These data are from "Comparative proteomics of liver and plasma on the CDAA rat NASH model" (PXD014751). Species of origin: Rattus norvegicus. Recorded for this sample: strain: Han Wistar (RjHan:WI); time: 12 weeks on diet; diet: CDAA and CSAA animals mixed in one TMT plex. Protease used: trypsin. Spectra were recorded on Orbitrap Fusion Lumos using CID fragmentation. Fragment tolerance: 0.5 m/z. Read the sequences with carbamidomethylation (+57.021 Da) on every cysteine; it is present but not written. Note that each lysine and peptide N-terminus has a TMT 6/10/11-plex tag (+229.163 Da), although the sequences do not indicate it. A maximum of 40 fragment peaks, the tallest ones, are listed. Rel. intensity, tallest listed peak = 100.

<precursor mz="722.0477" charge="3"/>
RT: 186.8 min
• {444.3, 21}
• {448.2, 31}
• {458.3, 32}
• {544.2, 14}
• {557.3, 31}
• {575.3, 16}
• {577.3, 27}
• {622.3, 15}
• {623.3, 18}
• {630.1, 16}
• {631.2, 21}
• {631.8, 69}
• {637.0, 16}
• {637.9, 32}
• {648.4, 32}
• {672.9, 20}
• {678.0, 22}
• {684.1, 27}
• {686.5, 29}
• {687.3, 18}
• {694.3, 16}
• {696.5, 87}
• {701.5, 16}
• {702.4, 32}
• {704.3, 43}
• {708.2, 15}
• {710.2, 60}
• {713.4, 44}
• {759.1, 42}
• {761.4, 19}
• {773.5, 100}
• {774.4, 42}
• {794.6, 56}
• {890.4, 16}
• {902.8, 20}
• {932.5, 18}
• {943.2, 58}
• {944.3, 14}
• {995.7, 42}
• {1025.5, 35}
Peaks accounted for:
448.2	y4
577.3	y5
648.4	y6
761.4	y7
890.4	y8
696.5	y12^2
444.3	b2
773.5	b5
637.9	b9^2
702.4	b10^2
759.1	b11^2
794.6	b12^2
995.7	b16^2
943.2	b15-H2O^2
774.4	b5+i
Peptide matches:
  LTTEVPEQFEIAESVSR [0.90]
Formula: C92[13C]4H155N22[15N]O33 | Calculated monoisotopic mass: 2163.1262 Da | Precursor error: -2.3 ppm | Share of listed intensity explained: 50% | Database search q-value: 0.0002 | Organism: Rattus norvegicus | Observed mass: 2163.121 Da